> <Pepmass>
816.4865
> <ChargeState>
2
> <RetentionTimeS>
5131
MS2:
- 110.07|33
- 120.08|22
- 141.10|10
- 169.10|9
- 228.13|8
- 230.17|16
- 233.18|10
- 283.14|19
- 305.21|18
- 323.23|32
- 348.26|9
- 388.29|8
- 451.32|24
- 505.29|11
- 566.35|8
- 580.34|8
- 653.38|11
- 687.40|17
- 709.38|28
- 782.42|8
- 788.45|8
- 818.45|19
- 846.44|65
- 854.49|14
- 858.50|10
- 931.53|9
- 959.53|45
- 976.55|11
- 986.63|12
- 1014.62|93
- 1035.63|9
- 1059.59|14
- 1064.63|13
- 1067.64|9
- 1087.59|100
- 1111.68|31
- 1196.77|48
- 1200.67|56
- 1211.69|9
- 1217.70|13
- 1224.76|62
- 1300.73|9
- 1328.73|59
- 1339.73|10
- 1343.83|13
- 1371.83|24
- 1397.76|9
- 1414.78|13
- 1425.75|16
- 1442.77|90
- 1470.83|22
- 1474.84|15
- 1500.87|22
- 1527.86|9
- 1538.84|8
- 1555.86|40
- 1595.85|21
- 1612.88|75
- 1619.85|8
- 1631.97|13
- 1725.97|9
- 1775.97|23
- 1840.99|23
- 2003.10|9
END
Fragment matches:
- 1014.62: b3
- 1111.68: b4
- 1224.76: b5
- 1371.83: b6
- 1500.87: b7
- 986.63: a3
- 1196.77: a5
- 1343.83: a6
- 1631.97: p
- 120.08: imm F
- 305.21: whole tag
Sequence: (+304.21)-K(+304.21)YNPLFEL (90%)
Chemical formula: C66[13C]14H124N12[15N]4O19
Calculated monoisotopic mass: 1630.9580 Da
Precursor error: +0.3 ppm
Share of listed intensity explained: 24%
Backbone bonds with an ion: 5 of 7
From protein: Bridge-like lipid transfer protein family member 3A (Bltp3a, A0A8I5ZTR4)
Observed mass: 1630.958 Da

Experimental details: The sample was obtained from Rattus norvegicus. Peptides were produced with trypsin as the protease. Which instrument? Q Exactive HF.